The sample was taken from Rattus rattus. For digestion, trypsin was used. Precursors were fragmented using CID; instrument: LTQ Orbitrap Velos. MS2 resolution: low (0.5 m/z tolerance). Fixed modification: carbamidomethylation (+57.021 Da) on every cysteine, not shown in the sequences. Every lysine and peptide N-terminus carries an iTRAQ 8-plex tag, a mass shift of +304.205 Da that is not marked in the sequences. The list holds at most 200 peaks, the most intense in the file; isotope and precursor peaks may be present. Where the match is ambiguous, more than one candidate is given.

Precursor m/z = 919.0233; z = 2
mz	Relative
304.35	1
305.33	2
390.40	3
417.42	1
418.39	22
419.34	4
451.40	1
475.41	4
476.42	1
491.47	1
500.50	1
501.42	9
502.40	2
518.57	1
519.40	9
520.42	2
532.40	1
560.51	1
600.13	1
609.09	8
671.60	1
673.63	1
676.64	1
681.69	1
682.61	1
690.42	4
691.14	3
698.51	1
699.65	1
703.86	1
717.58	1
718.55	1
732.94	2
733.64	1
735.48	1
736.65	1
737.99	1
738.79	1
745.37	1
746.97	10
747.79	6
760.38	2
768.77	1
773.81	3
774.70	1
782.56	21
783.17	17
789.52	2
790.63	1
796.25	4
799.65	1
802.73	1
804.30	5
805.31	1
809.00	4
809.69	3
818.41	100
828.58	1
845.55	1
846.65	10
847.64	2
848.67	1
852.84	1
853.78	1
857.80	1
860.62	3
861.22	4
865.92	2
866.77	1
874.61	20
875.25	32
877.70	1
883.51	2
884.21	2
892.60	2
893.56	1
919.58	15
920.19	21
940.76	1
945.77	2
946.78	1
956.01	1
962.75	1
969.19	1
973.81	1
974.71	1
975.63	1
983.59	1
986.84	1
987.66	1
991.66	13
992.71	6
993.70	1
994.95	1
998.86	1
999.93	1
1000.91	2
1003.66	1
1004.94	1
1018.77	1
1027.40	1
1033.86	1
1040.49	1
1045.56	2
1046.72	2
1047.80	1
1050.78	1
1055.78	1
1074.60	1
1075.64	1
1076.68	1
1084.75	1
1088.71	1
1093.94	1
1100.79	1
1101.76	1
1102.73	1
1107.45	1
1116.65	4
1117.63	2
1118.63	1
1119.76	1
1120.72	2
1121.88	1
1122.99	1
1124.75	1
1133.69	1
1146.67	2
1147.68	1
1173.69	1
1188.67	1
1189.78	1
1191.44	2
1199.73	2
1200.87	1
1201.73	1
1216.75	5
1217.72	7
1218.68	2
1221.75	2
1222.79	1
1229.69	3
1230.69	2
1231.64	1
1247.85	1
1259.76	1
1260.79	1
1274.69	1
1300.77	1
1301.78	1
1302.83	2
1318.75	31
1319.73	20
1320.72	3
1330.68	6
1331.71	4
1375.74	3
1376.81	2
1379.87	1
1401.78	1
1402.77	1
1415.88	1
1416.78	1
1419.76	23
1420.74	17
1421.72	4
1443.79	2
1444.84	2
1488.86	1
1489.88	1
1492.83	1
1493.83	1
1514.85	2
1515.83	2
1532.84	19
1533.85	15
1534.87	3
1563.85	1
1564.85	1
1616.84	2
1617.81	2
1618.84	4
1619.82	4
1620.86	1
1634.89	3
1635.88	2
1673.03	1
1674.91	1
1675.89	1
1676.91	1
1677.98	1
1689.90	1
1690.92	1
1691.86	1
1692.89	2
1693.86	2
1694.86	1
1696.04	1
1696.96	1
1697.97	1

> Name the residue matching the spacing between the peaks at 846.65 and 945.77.
A difference of 99.12 is observed; it matches valine (V), residue mass 99.07.

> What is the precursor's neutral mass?
That works out to 1836.032 Da: (m/z − 1.00728) × 2.

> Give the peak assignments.
y8 at 892.60; y9 at 991.66; y12 at 1318.75; y13 at 1419.76; b1 at 418.39; b2 at 519.40; b5 at 846.65; b6 at 945.77; b8 at 1216.75; b9²⁺ at 690.42; b10²⁺ at 746.97; b11²⁺ at 782.56; b12 at 1634.89; b2-H2O at 501.42; a1 at 390.40; b12²⁺ or a5 at 818.41; b13²⁺ or y8-H2O at 874.61; b1 isotope at 419.34; b2-H2O isotope at 502.40; b2 isotope at 520.42; b5 isotope at 847.64; y8 isotope at 893.56; b6 isotope at 946.78; y9 isotope at 992.71; y12 isotope at 1319.73; y13 isotope at 1420.74; b12 isotope at 1635.88

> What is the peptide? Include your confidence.
LTPTEVRDYLAAIA (0.99)

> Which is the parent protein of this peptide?
Proteasome subunit alpha type-2 (Psma2, P17220, Rattus norvegicus), residues 221 to 234.

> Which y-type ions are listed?
y8, y9, y12 and y13.

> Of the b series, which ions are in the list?
b1, b2, b5, b6, b8, b9, b10, b11 and b12.